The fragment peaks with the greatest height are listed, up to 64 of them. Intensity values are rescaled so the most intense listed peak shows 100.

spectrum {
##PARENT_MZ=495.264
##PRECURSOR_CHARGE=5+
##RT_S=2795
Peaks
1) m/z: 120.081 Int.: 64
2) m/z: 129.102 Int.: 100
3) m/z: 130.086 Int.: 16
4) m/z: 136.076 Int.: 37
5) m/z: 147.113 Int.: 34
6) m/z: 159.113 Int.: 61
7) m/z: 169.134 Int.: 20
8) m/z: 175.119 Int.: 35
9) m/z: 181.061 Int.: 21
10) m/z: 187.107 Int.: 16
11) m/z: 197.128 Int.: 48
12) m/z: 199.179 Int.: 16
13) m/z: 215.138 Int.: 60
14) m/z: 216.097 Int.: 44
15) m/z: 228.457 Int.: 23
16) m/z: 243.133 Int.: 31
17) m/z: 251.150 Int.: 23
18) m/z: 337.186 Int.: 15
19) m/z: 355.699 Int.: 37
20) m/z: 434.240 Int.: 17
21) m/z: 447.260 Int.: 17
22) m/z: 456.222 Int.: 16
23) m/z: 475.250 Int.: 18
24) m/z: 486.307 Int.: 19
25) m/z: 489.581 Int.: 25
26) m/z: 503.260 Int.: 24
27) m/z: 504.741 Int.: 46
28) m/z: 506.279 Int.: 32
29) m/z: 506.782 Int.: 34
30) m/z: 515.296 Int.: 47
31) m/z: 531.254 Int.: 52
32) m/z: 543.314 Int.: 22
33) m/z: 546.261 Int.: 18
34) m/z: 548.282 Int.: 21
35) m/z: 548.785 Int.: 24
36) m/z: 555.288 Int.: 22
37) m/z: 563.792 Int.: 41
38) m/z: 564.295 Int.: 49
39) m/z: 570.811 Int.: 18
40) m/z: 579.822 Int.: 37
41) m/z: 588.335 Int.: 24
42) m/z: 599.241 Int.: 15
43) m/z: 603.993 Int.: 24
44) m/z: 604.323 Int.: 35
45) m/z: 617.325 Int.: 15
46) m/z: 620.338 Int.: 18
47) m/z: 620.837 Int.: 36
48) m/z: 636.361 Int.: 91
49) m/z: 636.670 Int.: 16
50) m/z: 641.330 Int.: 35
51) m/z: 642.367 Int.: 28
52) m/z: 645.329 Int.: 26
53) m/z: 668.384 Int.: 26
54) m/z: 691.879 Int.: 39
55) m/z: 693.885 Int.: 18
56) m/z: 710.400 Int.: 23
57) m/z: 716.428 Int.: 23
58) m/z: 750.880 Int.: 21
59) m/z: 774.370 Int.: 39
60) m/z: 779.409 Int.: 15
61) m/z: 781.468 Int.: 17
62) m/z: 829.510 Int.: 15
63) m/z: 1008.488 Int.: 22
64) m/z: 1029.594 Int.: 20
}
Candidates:
- EPKPNPPVLHIIEPHEVEQNR: 0.90
Modified residues: none
Calculated mass: 2471.2921 Da
Explained intensity: 19%
Backbone bonds with an ion: 9 of 20
Source protein: E3 ubiquitin-protein ligase SHPRH (SHPRH, Q149N8)
Location: 1369-1389
Taxon: Homo sapiens
Marked peaks:
504.741  y8++
774.370  y6
175.119  y1
604.323  y15+++ iso1
645.329  y5
668.384  b12++
603.993  y15+++
1008.488  y8
548.282  b5-H2O
750.880  y12++
546.261  y4
434.240  b4-H2O
456.222  y7++
337.186  b3-H2O

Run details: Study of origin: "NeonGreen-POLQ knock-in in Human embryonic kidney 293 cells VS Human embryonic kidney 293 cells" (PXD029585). The sample was prepared from Homo sapiens. The sample: strain: HEK-293T; material: nuclear extract; extract: mNeonGreen-Trap immunoprecipitation. Enzyme used for proteolysis: trypsin. Recorded with HCD fragmentation (instrument: Orbitrap Exploris 480).